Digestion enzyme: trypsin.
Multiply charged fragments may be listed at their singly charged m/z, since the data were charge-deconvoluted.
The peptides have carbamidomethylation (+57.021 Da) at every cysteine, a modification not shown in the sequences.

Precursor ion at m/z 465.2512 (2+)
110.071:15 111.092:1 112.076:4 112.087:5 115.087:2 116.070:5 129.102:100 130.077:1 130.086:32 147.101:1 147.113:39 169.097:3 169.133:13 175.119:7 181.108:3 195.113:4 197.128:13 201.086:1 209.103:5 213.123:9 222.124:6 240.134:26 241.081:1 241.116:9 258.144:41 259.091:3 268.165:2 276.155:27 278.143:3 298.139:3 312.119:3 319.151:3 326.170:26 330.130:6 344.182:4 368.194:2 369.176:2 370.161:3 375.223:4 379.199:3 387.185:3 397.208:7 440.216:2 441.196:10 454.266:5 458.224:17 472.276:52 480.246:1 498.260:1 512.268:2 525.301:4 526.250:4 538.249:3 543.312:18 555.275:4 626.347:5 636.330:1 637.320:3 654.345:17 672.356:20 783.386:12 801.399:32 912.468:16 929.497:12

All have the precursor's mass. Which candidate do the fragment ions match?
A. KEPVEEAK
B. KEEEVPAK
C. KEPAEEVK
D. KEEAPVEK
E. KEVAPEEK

D, peptide KEEAPVEK. Matched b and y ion counts: 6 for A, 7 for B, 8 for C, 14 for D and 8 for E.

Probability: 0.99
Labelled peaks: 129.102 y1-H2O; 130.086 y1-NH3; 147.113 y1; 169.097 int(AP); 169.133 int(PV-CO); 197.128 int(PV); 201.086 int(EA); 240.134 b2-H2O; 241.081 int(EE-H2O); 241.116 b2-NH3; 258.144 b2; 259.091 int(EE); 268.165 int(APV); 276.155 y2; 278.143 b5 2+; 298.139 int(EAP); 312.119 int(EEA-H2O); 326.170 int(PVE); 330.130 int(EEA); 369.176 b3-H2O; 370.161 b3-NH3; 375.223 y3; 387.185 b3; 397.208 int(EAPV); 440.216 b4-H2O; 441.196 b4-NH3; 454.266 y4-H2O; 458.224 b4; 472.276 y4; 525.301 y5-H2O; 538.249 b5-NH3; 543.312 y5; 555.275 b5; 626.347 a6; 636.330 b6-H2O; 637.320 b6-NH3; 654.345 b6; 672.356 y6; 783.386 b7; 801.399 y7; 929.497 precursor